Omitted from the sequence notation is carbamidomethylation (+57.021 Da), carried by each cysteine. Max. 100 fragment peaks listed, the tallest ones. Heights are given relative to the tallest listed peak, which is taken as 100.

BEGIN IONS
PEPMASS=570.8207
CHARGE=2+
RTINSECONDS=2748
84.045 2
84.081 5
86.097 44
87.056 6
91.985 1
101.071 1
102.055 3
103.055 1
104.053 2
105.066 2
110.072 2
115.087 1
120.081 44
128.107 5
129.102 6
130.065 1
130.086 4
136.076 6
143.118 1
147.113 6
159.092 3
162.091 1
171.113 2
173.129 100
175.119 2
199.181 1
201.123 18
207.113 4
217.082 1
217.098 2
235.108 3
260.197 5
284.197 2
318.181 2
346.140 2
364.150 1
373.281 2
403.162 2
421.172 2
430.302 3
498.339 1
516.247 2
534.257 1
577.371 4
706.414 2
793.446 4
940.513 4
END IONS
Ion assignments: Imm-E-H2O = 84.045; Imm-K-NH3 = 84.081; Imm-L/I = 86.097; Imm-E = 102.055; Imm-F = 120.081; y1-H2O+ = 129.102; y1-NH3+ = 130.086; int GL-CO = 143.118; y1+ = 147.113; int GL = 171.113; a2+ = 173.129; b2+ = 201.123; int FS-CO = 207.113; int SE = 217.082; int FS-H2O = 217.098; int FS = 235.108; y2+ = 260.197; int GLL = 284.197; int FGL = 318.181; int FSE-H2O = 346.140; int FSE = 364.150; y3+ = 373.281; int SEFG = 421.172; y4+ = 430.302; y5+ = 577.371; y6+ = 706.414; y7+ = 793.446; y8+ = 940.513
Ranking:
1. SIFSEFGLLK | high
Modifications: none; Theoretical neutral mass: 1139.6227 Da; Mass error: +3.7 ppm; Share of listed intensity explained: 87%; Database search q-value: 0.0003; Observed mass: 1139.627 Da; Order not shown by the fragments: S1-I2

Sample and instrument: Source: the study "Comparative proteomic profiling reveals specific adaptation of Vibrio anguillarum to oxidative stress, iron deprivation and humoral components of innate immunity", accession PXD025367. Organism(s): Vibrio anguillarum. The digest was prepared with trypsin. Fragmentation was carried out by HCD, with Q Exactive as the instrument.